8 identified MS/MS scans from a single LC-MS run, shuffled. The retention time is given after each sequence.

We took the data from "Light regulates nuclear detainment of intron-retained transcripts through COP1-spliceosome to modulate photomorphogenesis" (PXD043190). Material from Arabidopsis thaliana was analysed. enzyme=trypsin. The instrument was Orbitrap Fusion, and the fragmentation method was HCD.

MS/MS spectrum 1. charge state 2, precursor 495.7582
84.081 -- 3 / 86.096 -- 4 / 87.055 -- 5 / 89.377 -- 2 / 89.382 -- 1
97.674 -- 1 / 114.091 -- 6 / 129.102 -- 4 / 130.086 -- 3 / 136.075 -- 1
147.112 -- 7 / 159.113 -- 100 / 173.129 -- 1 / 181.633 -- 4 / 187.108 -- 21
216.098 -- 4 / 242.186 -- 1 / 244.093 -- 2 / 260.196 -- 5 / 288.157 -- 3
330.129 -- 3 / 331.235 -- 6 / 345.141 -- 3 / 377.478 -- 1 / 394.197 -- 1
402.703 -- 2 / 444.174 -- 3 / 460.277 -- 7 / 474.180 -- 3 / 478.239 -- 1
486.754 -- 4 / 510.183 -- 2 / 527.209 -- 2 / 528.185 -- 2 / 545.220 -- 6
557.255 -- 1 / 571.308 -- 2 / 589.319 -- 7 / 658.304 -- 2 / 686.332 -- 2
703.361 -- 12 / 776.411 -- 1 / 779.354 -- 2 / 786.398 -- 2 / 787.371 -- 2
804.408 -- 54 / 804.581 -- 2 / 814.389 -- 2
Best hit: SVTNEEALK
Certainty: 99%
Peak labels:
84.081 -- 3 [imm. K-NH3] / 86.096 -- 4 [imm. L/I] / 87.055 -- 5 [imm. N] / 89.377 -- 2 [?] / 89.382 -- 1 [?]
97.674 -- 1 [?] / 114.091 -- 6 [?] / 129.102 -- 4 [y1-H2O] / 130.086 -- 3 [y1-NH3] / 136.075 -- 1 [?]
147.112 -- 7 [y1] / 159.113 -- 100 [a2] / 173.129 -- 1 [?] / 181.633 -- 4 [?] / 187.108 -- 21 [b2]
216.098 -- 4 [int TN] / 242.186 -- 1 [y2-H2O] / 244.093 -- 2 [int NE] / 260.196 -- 5 [y2] / 288.157 -- 3 [b3]
330.129 -- 3 [int EEA] / 331.235 -- 6 [y3] / 345.141 -- 3 [int TNE] / 377.478 -- 1 [?] / 394.197 -- 1 [y7-NH3^2]
402.703 -- 2 [?] / 444.174 -- 3 [int NEEA] / 460.277 -- 7 [y4] / 474.180 -- 3 [int TNEE] / 478.239 -- 1 [?]
486.754 -- 4 [p-H2O^2] / 510.183 -- 2 [?] / 527.209 -- 2 [?] / 528.185 -- 2 [?] / 545.220 -- 6 [?]
557.255 -- 1 [?] / 571.308 -- 2 [y5-H2O] / 589.319 -- 7 [y5] / 658.304 -- 2 [?] / 686.332 -- 2 [y6-NH3]
703.361 -- 12 [y6] / 776.411 -- 1 [?] / 779.354 -- 2 [?] / 786.398 -- 2 [y7-H2O] / 787.371 -- 2 [?]
804.408 -- 54 [y7] / 804.581 -- 2 [?] / 814.389 -- 2 [?]
RT: 22.0 min

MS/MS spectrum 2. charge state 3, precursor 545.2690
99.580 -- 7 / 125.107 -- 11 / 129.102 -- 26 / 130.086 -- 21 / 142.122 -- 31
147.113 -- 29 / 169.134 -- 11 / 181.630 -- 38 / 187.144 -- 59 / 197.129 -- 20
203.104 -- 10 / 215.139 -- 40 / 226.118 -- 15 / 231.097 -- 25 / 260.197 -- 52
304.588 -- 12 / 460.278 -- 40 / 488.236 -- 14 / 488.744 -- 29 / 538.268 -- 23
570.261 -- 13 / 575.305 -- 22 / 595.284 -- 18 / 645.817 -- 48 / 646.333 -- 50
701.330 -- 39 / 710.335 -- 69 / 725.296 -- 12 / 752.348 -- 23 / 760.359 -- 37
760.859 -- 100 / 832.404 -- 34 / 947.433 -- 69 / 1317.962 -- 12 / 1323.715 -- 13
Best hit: LTETNKDADADAEIK
Certainty: 99%
Peak labels:
99.580 -- 7 [?] / 125.107 -- 11 [?] / 129.102 -- 26 [y1-H2O] / 130.086 -- 21 [y1-NH3] / 142.122 -- 31 [?]
147.113 -- 29 [y1] / 169.134 -- 11 [?] / 181.630 -- 38 [?] / 187.144 -- 59 [a2] / 197.129 -- 20 [b2-H2O]
203.104 -- 10 [int TE-CO] / 215.139 -- 40 [b2] / 226.118 -- 15 [?] / 231.097 -- 25 [int TE] / 260.197 -- 52 [y2]
304.588 -- 12 [?] / 460.278 -- 40 [y4] / 488.236 -- 14 [?] / 488.744 -- 29 [?] / 538.268 -- 23 [y10^2]
570.261 -- 13 [?] / 575.305 -- 22 [y5] / 595.284 -- 18 [y11^2] / 645.817 -- 48 [y12^2] / 646.333 -- 50 [?]
701.330 -- 39 [y13-H2O^2] / 710.335 -- 69 [y13^2] / 725.296 -- 12 [?] / 752.348 -- 23 [y14-NH3^2] / 760.359 -- 37 [?]
760.859 -- 100 [y14^2] / 832.404 -- 34 [y8] / 947.433 -- 69 [y9] / 1317.962 -- 12 [?] / 1323.715 -- 13 [?]
RT: 25.6 min

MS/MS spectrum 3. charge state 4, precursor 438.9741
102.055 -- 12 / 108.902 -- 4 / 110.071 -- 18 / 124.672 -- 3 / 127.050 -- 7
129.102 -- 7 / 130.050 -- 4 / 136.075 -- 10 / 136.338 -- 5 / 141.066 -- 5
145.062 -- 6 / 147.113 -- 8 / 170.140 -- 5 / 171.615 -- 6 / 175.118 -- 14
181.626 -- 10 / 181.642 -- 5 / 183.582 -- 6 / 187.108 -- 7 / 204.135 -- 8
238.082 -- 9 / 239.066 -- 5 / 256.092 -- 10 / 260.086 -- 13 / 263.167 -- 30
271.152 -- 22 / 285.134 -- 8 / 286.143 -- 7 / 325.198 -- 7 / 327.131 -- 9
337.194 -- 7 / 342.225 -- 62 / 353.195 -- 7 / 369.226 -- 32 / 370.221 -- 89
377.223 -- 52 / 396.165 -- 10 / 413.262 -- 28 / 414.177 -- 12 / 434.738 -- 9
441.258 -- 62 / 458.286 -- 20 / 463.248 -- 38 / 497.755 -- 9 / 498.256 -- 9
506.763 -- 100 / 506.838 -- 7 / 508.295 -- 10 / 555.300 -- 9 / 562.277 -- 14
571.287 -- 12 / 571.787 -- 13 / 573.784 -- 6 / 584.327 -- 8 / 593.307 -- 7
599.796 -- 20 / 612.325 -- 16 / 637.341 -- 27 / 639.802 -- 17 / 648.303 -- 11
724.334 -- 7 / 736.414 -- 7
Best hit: RGGVANGESGDVERPPR
Certainty: 99%
Peak labels:
102.055 -- 12 [imm. E] / 108.902 -- 4 [?] / 110.071 -- 18 [?] / 124.672 -- 3 [?] / 127.050 -- 7 [int SG-H2O]
129.102 -- 7 [?] / 130.050 -- 4 [?] / 136.075 -- 10 [?] / 136.338 -- 5 [?] / 141.066 -- 5 [?]
145.062 -- 6 [int SG] / 147.113 -- 8 [?] / 170.140 -- 5 [?] / 171.615 -- 6 [?] / 175.118 -- 14 [y1]
181.626 -- 10 [?] / 181.642 -- 5 [?] / 183.582 -- 6 [?] / 187.108 -- 7 [?] / 204.135 -- 8 [?]
238.082 -- 9 [?] / 239.066 -- 5 [?] / 256.092 -- 10 [?] / 260.086 -- 13 [int SGD] / 263.167 -- 30 [y4^2]
271.152 -- 22 [b3] / 285.134 -- 8 [?] / 286.143 -- 7 [?] / 325.198 -- 7 [?] / 327.131 -- 9 [?]
337.194 -- 7 [?] / 342.225 -- 62 [a4] / 353.195 -- 7 [b4-NH3] / 369.226 -- 32 [y3] / 370.221 -- 89 [b4]
377.223 -- 52 [y6^2] / 396.165 -- 10 [?] / 413.262 -- 28 [a5] / 414.177 -- 12 [?] / 434.738 -- 9 [y7^2]
441.258 -- 62 [b5] / 458.286 -- 20 [?] / 463.248 -- 38 [y8^2] / 497.755 -- 9 [y9-H2O^2] / 498.256 -- 9 [y9-H2O^2 isotope]
506.763 -- 100 [y9^2] / 506.838 -- 7 [?] / 508.295 -- 10 [?] / 555.300 -- 9 [b6] / 562.277 -- 14 [y10-H2O^2]
571.287 -- 12 [y10^2] / 571.787 -- 13 [y10^2 isotope] / 573.784 -- 6 [?] / 584.327 -- 8 [a7] / 593.307 -- 7 [?]
599.796 -- 20 [y11^2] / 612.325 -- 16 [b7] / 637.341 -- 27 [y5-NH3] / 639.802 -- 17 [?] / 648.303 -- 11 [y12-NH3^2]
724.334 -- 7 [b8-NH3] / 736.414 -- 7 [y6-NH3]
RT: 19.2 min

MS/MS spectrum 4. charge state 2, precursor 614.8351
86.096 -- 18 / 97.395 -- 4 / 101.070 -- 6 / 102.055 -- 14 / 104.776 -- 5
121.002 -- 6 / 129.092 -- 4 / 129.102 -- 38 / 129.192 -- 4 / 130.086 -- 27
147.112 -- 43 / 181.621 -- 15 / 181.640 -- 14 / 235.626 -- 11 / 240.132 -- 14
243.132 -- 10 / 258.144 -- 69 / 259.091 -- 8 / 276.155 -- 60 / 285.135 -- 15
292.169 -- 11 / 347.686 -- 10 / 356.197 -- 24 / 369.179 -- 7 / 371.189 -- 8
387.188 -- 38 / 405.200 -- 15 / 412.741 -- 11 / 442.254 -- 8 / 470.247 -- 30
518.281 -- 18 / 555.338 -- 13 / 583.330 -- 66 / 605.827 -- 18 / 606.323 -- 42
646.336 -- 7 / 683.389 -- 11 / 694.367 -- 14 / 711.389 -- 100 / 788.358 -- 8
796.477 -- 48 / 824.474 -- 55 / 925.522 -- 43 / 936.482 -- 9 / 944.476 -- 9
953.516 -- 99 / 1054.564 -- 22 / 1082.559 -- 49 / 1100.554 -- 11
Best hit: RQNAIQLEEK
Certainty: 99%
Peak labels:
86.096 -- 18 [imm. L/I] / 97.395 -- 4 [?] / 101.070 -- 6 [imm. Q] / 102.055 -- 14 [imm. E] / 104.776 -- 5 [?]
121.002 -- 6 [?] / 129.092 -- 4 [?] / 129.102 -- 38 [y1-H2O] / 129.192 -- 4 [?] / 130.086 -- 27 [y1-NH3]
147.112 -- 43 [y1] / 181.621 -- 15 [?] / 181.640 -- 14 [?] / 235.626 -- 11 [?] / 240.132 -- 14 [?]
243.132 -- 10 [int LE] / 258.144 -- 69 [y2-H2O] / 259.091 -- 8 [int EE] / 276.155 -- 60 [y2] / 285.135 -- 15 [?]
292.169 -- 11 [b5^2] / 347.686 -- 10 [b6-NH3^2] / 356.197 -- 24 [b6^2] / 369.179 -- 7 [?] / 371.189 -- 8 [?]
387.188 -- 38 [y3-H2O] / 405.200 -- 15 [y3] / 412.741 -- 11 [b7^2] / 442.254 -- 8 [a4] / 470.247 -- 30 [b4]
518.281 -- 18 [y4] / 555.338 -- 13 [a5] / 583.330 -- 66 [b5] / 605.827 -- 18 [p-H2O^2] / 606.323 -- 42 [p-NH3^2]
646.336 -- 7 [y5] / 683.389 -- 11 [?] / 694.367 -- 14 [b6-NH3] / 711.389 -- 100 [b6] / 788.358 -- 8 [?]
796.477 -- 48 [a7] / 824.474 -- 55 [b7] / 925.522 -- 43 [a8] / 936.482 -- 9 [b8-NH3] / 944.476 -- 9 [?]
953.516 -- 99 [b8] / 1054.564 -- 22 [a9] / 1082.559 -- 49 [b9] / 1100.554 -- 11 [?]
RT: 22.5 min

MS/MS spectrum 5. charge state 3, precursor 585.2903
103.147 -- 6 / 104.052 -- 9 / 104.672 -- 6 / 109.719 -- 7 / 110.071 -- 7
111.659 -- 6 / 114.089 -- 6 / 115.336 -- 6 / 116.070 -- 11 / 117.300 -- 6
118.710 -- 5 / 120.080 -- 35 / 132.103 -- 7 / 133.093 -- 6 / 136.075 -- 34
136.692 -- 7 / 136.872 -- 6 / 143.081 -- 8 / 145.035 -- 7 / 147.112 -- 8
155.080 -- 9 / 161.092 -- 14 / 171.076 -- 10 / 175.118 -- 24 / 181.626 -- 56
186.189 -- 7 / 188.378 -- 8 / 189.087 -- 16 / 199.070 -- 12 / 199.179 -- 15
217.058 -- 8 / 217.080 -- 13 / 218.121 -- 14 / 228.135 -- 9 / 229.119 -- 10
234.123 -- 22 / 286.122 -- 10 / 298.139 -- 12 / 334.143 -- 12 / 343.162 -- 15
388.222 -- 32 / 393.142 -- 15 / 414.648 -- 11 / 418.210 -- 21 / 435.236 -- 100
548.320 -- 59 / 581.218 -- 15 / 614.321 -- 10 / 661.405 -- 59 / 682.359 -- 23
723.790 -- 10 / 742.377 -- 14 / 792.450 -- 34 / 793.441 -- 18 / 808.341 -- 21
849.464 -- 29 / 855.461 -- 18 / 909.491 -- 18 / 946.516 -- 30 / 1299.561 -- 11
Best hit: STYNDINPGMIIPYR
Certainty: 99%
Peak labels:
103.147 -- 6 [?] / 104.052 -- 9 [imm. M] / 104.672 -- 6 [?] / 109.719 -- 7 [?] / 110.071 -- 7 [?]
111.659 -- 6 [?] / 114.089 -- 6 [?] / 115.336 -- 6 [?] / 116.070 -- 11 [?] / 117.300 -- 6 [?]
118.710 -- 5 [?] / 120.080 -- 35 [?] / 132.103 -- 7 [?] / 133.093 -- 6 [?] / 136.075 -- 34 [imm. Y]
136.692 -- 7 [?] / 136.872 -- 6 [?] / 143.081 -- 8 [?] / 145.035 -- 7 [?] / 147.112 -- 8 [?]
155.080 -- 9 [int PG] / 161.092 -- 14 [a2] / 171.076 -- 10 [b2-H2O] / 175.118 -- 24 [y1] / 181.626 -- 56 [?]
186.189 -- 7 [?] / 188.378 -- 8 [?] / 189.087 -- 16 [b2] / 199.070 -- 12 [?] / 199.179 -- 15 [?]
217.058 -- 8 [?] / 217.080 -- 13 [?] / 218.121 -- 14 [y3^2] / 228.135 -- 9 [int IN] / 229.119 -- 10 [int DI]
234.123 -- 22 [?] / 286.122 -- 10 [int PGM] / 298.139 -- 12 [?] / 334.143 -- 12 [b3-H2O] / 343.162 -- 15 [int NDI]
388.222 -- 32 [?] / 393.142 -- 15 [int YND] / 414.648 -- 11 [?] / 418.210 -- 21 [y3-NH3] / 435.236 -- 100 [y3]
548.320 -- 59 [y4] / 581.218 -- 15 [b5] / 614.321 -- 10 [?] / 661.405 -- 59 [y5] / 682.359 -- 23 [?]
723.790 -- 10 [?] / 742.377 -- 14 [?] / 792.450 -- 34 [y6] / 793.441 -- 18 [?] / 808.341 -- 21 [b7]
849.464 -- 29 [y7] / 855.461 -- 18 [?] / 909.491 -- 18 [?] / 946.516 -- 30 [y8] / 1299.561 -- 11 [?]
RT: 94.9 min

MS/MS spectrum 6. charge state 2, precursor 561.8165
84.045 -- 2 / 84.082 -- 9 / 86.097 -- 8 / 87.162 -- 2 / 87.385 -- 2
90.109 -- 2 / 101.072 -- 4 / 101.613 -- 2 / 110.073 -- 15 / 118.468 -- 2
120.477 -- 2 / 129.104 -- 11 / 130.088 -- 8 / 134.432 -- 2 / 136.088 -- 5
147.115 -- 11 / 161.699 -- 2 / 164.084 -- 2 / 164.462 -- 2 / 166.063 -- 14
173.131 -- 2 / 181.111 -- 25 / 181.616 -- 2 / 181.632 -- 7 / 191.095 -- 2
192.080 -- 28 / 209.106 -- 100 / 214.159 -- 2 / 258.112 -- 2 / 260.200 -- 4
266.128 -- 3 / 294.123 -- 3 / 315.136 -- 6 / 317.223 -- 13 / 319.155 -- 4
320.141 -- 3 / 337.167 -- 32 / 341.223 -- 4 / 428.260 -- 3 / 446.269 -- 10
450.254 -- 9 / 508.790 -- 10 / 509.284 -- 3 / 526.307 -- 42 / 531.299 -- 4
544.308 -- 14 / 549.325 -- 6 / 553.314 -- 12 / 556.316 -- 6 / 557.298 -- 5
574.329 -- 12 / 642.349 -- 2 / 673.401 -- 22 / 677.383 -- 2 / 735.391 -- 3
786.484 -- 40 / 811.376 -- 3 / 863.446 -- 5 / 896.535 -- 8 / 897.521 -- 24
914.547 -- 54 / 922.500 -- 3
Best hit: AHQLVQEGLK
Certainty: 99%
Peak labels:
84.045 -- 2 [imm. E-H2O] / 84.082 -- 9 [imm. K-NH3] / 86.097 -- 8 [imm. L/I] / 87.162 -- 2 [?] / 87.385 -- 2 [?]
90.109 -- 2 [?] / 101.072 -- 4 [imm. Q] / 101.613 -- 2 [?] / 110.073 -- 15 [imm. H] / 118.468 -- 2 [?]
120.477 -- 2 [?] / 129.104 -- 11 [y1-H2O] / 130.088 -- 8 [y1-NH3] / 134.432 -- 2 [?] / 136.088 -- 5 [?]
147.115 -- 11 [y1] / 161.699 -- 2 [?] / 164.084 -- 2 [?] / 164.462 -- 2 [?] / 166.063 -- 14 [?]
173.131 -- 2 [?] / 181.111 -- 25 [a2] / 181.616 -- 2 [?] / 181.632 -- 7 [?] / 191.095 -- 2 [b2-H2O]
192.080 -- 28 [?] / 209.106 -- 100 [b2] / 214.159 -- 2 [?] / 258.112 -- 2 [int QE] / 260.200 -- 4 [y2]
266.128 -- 3 [int HQ] / 294.123 -- 3 [?] / 315.136 -- 6 [int QEG] / 317.223 -- 13 [y3] / 319.155 -- 4 [b3-H2O]
320.141 -- 3 [b3-NH3] / 337.167 -- 32 [b3] / 341.223 -- 4 [int QLV] / 428.260 -- 3 [y4-H2O] / 446.269 -- 10 [y4]
450.254 -- 9 [b4] / 508.790 -- 10 [?] / 509.284 -- 3 [?] / 526.307 -- 42 [y9^2] / 531.299 -- 4 [?]
544.308 -- 14 [?] / 549.325 -- 6 [b5] / 553.314 -- 12 [p-NH3^2] / 556.316 -- 6 [y5-H2O] / 557.298 -- 5 [y5-NH3]
574.329 -- 12 [y5] / 642.349 -- 2 [?] / 673.401 -- 22 [y6] / 677.383 -- 2 [b6] / 735.391 -- 3 [?]
786.484 -- 40 [y7] / 811.376 -- 3 [?] / 863.446 -- 5 [b8] / 896.535 -- 8 [y8-H2O] / 897.521 -- 24 [y8-NH3]
914.547 -- 54 [y8] / 922.500 -- 3 [?]
RT: 24.2 min

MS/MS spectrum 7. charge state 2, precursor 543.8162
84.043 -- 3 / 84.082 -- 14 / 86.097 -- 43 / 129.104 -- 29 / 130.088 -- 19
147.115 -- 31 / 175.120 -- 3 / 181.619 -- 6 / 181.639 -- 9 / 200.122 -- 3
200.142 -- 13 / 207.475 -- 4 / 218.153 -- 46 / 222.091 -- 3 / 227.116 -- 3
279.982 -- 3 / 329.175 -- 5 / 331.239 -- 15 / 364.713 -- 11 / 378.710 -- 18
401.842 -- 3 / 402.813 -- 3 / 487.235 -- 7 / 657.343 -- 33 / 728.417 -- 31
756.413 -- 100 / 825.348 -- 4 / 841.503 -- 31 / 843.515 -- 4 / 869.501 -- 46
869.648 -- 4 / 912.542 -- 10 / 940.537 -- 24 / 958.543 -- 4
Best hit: SRGGEIGVIAK
Certainty: 98%
Peak labels:
84.043 -- 3 [?] / 84.082 -- 14 [imm. K-NH3] / 86.097 -- 43 [imm. L/I] / 129.104 -- 29 [y1-H2O] / 130.088 -- 19 [y1-NH3]
147.115 -- 31 [y1] / 175.120 -- 3 [?] / 181.619 -- 6 [?] / 181.639 -- 9 [?] / 200.122 -- 3 [?]
200.142 -- 13 [y2-H2O] / 207.475 -- 4 [?] / 218.153 -- 46 [y2] / 222.091 -- 3 [?] / 227.116 -- 3 [b2-NH3]
279.982 -- 3 [?] / 329.175 -- 5 [b7^2] / 331.239 -- 15 [y3] / 364.713 -- 11 [?] / 378.710 -- 18 [b8^2]
401.842 -- 3 [?] / 402.813 -- 3 [?] / 487.235 -- 7 [b5] / 657.343 -- 33 [b7] / 728.417 -- 31 [a8]
756.413 -- 100 [b8] / 825.348 -- 4 [?] / 841.503 -- 31 [a9] / 843.515 -- 4 [y9] / 869.501 -- 46 [b9]
869.648 -- 4 [?] / 912.542 -- 10 [a10] / 940.537 -- 24 [b10] / 958.543 -- 4 [?]
RT: 24.4 min

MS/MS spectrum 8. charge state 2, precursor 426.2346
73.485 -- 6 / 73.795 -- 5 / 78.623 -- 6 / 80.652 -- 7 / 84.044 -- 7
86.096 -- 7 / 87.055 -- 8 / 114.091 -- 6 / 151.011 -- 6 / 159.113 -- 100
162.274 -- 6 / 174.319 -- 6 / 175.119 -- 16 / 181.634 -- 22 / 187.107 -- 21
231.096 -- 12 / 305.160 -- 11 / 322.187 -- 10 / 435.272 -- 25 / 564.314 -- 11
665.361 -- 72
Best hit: SVTELFR
Certainty: 99%
Peak labels:
73.485 -- 6 [?] / 73.795 -- 5 [?] / 78.623 -- 6 [?] / 80.652 -- 7 [?] / 84.044 -- 7 [imm. E-H2O]
86.096 -- 7 [imm. L/I] / 87.055 -- 8 [?] / 114.091 -- 6 [?] / 151.011 -- 6 [?] / 159.113 -- 100 [a2]
162.274 -- 6 [?] / 174.319 -- 6 [?] / 175.119 -- 16 [y1] / 181.634 -- 22 [?] / 187.107 -- 21 [b2]
231.096 -- 12 [int TE] / 305.160 -- 11 [y2-NH3] / 322.187 -- 10 [y2] / 435.272 -- 25 [y3] / 564.314 -- 11 [y4]
665.361 -- 72 [y5]
RT: 55.2 min